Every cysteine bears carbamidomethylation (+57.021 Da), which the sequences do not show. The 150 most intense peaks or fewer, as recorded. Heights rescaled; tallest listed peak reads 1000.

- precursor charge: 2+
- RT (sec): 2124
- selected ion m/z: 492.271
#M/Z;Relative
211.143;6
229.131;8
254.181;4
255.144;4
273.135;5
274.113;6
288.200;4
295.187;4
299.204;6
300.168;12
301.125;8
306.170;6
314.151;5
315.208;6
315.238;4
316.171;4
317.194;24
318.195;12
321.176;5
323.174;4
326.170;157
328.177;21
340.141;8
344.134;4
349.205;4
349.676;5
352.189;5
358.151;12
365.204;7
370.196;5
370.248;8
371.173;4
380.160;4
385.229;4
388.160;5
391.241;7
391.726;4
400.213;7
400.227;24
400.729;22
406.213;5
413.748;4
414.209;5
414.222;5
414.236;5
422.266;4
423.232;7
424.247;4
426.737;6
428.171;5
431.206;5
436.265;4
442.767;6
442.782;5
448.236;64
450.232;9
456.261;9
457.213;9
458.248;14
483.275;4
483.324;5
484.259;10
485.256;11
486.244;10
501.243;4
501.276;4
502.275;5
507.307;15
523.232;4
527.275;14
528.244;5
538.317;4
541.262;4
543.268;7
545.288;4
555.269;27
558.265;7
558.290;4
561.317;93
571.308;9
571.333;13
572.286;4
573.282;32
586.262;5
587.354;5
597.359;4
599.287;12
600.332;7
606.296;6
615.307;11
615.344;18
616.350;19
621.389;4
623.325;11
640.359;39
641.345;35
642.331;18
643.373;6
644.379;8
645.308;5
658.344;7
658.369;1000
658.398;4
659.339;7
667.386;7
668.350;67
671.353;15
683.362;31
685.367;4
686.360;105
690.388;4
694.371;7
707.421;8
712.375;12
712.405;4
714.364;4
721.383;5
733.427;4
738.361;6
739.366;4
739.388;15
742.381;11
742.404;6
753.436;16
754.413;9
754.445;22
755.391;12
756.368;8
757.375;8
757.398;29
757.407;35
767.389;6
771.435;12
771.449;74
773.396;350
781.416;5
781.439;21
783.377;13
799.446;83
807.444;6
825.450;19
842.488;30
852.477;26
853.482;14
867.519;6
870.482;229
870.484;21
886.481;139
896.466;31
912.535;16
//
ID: PLDPLMAAR, probability 99%
Modifications: none
Chemical formula: C43H74N12O12S
Share of listed intensity explained: 53%
Species: Caulobacter vibrioides
Neutral mass: 982.527 Da
Peak identities:
m/z 211.143: b2
m/z 229.131: y2-17
m/z 300.168: y3-17
m/z 316.171: internal LMA
m/z 317.194: y3
m/z 318.195: y3 isotope
m/z 321.176: y6-17^2
m/z 326.170: b3
m/z 431.206: y4-17
m/z 448.236: y4
m/z 457.213: internal DPLM
m/z 484.259: internal PLMAA
m/z 561.317: y5
m/z 641.345: y6-17
m/z 658.369: y6
m/z 755.391: y7-18
m/z 756.368: y7-17
m/z 773.396: y7
m/z 886.481: y8

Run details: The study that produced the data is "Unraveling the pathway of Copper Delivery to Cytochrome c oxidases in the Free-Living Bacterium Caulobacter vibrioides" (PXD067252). The specimen is from Caulobacter vibrioides NA1000. Proteins were subjected to digestion with trypsin. Data acquired on timsTOF Pro.